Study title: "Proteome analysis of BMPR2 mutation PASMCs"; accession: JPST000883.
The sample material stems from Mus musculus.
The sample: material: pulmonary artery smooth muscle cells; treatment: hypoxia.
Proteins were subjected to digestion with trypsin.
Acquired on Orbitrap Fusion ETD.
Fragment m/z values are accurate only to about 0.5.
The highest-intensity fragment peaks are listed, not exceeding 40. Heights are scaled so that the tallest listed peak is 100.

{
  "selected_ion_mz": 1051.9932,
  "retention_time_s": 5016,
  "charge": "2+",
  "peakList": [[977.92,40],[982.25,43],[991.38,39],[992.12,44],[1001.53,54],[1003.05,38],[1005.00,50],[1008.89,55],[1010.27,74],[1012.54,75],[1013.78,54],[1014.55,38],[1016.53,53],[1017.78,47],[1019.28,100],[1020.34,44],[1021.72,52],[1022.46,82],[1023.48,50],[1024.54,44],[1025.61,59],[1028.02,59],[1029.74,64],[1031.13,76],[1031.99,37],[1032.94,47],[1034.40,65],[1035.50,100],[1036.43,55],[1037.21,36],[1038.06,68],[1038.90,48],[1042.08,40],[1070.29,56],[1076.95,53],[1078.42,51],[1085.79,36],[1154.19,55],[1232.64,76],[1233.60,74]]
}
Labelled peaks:
* 1232.64 = y12
Candidates, best first:
  MSSFGDFVALSDICDVPTAK (35%)